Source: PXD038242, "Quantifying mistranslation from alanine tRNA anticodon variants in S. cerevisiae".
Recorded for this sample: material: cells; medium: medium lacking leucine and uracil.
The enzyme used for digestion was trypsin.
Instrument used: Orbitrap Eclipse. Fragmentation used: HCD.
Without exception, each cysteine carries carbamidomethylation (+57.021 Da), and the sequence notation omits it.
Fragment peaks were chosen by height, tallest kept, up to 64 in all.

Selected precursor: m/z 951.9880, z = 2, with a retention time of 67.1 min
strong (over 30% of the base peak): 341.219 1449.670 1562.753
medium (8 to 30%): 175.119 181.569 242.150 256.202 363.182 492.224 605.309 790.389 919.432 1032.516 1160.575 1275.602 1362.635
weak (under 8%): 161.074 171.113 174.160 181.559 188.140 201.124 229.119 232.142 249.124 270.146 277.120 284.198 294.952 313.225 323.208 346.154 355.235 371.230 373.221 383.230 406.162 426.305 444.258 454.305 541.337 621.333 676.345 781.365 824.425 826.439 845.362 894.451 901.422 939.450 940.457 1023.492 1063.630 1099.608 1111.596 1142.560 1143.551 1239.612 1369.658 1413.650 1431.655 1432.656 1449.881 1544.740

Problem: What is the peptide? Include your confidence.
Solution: {"VAK[Acetyl]ISSDQLENALEMGR": "near certain"}

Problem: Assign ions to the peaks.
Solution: y1 = 175.119; y2 = 232.142; y3 = 363.182; y4 = 492.224; y5 = 605.309; y6 = 676.345; y7 = 790.389; y8 = 919.432; y9 = 1032.516; y10 = 1160.575; y11 = 1275.602; y12 = 1362.635; y13 = 1449.670; y14 = 1562.753; b2 = 171.113; b3 = 341.219; b4 = 454.305; b5 = 541.337; y3-NH3 = 346.154; y8-H2O = 901.422; y10-H2O = 1142.560; y10-NH3 = 1143.551; y13-H2O = 1431.655; y14-H2O = 1544.740; b3-H2O = 323.208; a3 = 313.225; a4 = 426.305; internal IS = 201.124; internal AK[Acetyl] = 242.150; internal K[Acetyl]I-CO = 256.202; internal K[Acetyl]I = 284.198; internal AK[Acetyl]I = 355.235; internal K[Acetyl]IS = 371.230; y13-H2O isotope = 1432.656

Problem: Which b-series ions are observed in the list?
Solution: b2, b3, b4 and b5.

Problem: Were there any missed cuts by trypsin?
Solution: Missed sites: 0.